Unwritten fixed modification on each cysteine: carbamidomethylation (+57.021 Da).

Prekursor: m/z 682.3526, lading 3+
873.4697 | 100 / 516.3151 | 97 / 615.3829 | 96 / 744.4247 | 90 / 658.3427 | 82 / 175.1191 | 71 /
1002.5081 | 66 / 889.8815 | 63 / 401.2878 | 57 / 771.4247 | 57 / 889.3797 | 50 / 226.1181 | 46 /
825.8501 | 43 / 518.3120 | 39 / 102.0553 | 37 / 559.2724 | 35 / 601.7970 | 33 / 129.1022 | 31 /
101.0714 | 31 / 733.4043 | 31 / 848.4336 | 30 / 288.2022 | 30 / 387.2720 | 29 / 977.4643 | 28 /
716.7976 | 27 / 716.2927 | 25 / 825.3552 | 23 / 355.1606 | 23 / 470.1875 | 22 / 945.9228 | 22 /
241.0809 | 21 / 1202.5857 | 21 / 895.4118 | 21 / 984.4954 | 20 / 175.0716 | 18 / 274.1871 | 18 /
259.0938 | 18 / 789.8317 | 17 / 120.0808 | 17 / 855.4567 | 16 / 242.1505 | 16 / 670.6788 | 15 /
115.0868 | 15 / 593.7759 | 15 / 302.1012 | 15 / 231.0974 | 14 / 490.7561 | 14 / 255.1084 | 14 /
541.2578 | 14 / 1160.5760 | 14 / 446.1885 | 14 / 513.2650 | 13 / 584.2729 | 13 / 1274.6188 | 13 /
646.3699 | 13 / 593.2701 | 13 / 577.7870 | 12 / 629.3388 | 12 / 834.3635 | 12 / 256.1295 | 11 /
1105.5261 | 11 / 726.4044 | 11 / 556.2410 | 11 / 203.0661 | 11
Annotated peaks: 102.0553: immonium E | 175.0716: a2 | 175.1191: y1 | 203.0661: b2 | 231.0974: internal TE | 241.0809: internal EE-18 | 259.0938: internal EE | 288.2022: y2 | 401.2878: y3 | 446.1885: b4 | 513.2650: b10-18(2+) | 516.3151: y4 | 541.2578: b5-18 | 559.2724: b5 | 577.7870: b11-18(2+) | 615.3829: y5 | 658.3427: b6 | 744.4247: y6 | 771.4247: b7 | 855.4567: y7-18 | 873.4697: y7 | 984.4954: y8-18 | 1002.5081: y8 | 1160.5760: y10 | 1274.6188: y11
Top hit: DSDKIVINGTEEEVDLLR
Conf.: 0.99
Modified residues: none; Formula: C86H145N23O34; Bond coverage: 14 of 17; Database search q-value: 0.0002; Neutral mass: 2044.036 Da; Stretches of unproven order: D1-S2, D3-K4, G9-T10

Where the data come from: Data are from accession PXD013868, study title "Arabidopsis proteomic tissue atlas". Source organism: Arabidopsis thaliana. Recorded for this sample: strain: Columbia-0; genotype: wild type. Protein cleavage by trypsin. Recorded with HCD fragmentation (instrument: Q Exactive HF).